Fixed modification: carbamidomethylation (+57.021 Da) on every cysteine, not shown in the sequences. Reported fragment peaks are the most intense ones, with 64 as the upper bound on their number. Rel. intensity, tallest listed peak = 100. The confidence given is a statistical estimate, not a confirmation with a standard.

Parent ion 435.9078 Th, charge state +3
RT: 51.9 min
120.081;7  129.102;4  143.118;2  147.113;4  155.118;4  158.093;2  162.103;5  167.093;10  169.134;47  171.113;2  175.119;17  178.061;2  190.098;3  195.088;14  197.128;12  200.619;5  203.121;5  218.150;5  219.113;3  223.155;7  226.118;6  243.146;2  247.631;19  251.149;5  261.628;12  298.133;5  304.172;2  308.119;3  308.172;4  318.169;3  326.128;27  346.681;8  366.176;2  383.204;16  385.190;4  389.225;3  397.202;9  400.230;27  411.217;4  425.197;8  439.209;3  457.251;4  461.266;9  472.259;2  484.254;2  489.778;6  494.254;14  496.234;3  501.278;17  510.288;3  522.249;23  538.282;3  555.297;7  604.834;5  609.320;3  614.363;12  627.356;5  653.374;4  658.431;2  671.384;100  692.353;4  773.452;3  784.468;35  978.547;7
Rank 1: PVMGHIGLTPQR (confidence 99%)
Modified residues: none; Chemical formula: C57H96N18O15S; Calculated monoisotopic mass: 1304.7023 Da; Cleavages seen: 10 of 11; Observed mass: 1304.702 Da; Termini: one end was not made by the enzyme
Peak annotations:
175.119	y1
400.230	y3
200.619	y3²⁺
501.278	y4
614.363	y5
671.384	y6
784.468	y7
461.266	y8²⁺
978.547	y9
489.778	y9²⁺
555.297	y10²⁺
604.834	y11²⁺
197.128	b2
385.190	b4
522.249	b5
261.628	b5²⁺
318.169	b6²⁺
692.353	b7
346.681	b7²⁺
158.093	y1-NH3
383.204	y3-NH3
484.254	y4-NH3
653.374	y6-H2O
169.134	a2
494.254	a5
143.118	internal IG-CO
167.093	internal GH-CO
171.113	internal IG
195.088	internal GH
223.155	internal HI-CO
226.118	internal PQ
251.149	internal HI
308.172	internal GHI
326.128	internal MGH
425.197	internal VMGH
439.209	internal MGHI

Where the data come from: Sample details: organism: Metallosphaera javensis; material: whole cells; treatment: none (host monoculture). enzyme=trypsin. Instrument: Orbitrap Exploris 480 (fragmentation by HCD).